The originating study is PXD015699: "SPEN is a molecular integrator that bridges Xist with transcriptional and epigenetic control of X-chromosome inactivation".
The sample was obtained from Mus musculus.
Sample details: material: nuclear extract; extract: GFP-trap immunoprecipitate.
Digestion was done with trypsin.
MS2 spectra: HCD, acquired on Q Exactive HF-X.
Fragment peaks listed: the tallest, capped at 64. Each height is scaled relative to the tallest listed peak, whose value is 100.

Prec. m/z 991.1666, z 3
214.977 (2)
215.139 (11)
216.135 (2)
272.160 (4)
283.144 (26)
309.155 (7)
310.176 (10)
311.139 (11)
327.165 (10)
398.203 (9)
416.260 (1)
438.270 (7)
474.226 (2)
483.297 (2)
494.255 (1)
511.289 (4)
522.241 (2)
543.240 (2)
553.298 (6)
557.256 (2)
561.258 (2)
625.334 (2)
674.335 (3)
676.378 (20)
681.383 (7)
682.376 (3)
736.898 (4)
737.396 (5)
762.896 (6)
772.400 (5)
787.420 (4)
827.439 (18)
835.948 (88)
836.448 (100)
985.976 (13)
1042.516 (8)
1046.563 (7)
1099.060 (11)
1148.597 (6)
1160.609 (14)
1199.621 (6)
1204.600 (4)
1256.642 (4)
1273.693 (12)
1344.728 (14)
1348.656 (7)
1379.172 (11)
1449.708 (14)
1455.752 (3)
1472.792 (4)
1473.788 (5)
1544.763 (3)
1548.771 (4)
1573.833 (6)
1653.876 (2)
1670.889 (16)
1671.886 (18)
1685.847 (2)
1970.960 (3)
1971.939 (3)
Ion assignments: 416.26 = y3 +LQR; 676.38 = y5 +PY; 1204.60 = y11; 1348.66 = y13 +GS; 1449.71 = y14 +T; 1548.77 = y15 +V; 1685.85 = y16 +H; 1970.96 = y19 +GNN; 985.98 = y19(2+); 1042.52 = y20(2+) +I; 1099.06 = y21(2+) +L; 1148.60 = y22(2+) +V; 1256.64 = y24(2+) +DT; 1379.17 = y27(2+) +GST; 215.14 = b2 +TL; 272.16 = b3 +G; 557.26 = b6-18
Candidates:
* TLGSTDTVLIGNNHVTGSGSNGNVPYLQR 99%
Modifications: none | Theoretical neutral mass: 2970.4795 Da | Bonds covered: 14 of 28 | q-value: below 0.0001 | Measured neutral mass: 2970.478 Da
Probable co-eluting peptide: YFPTQALNFAFKDKYK, 2+, precursor 991.01. Ions: 310.18 = y2; 311.14 = b2; 438.27 = y3; 553.30 = y4; 1046.56 = y8; 1160.61 = y9; 1273.69 = y10; 1344.73 = y11; 1472.79 = y12; 1573.83 = y13; 1670.89 = y14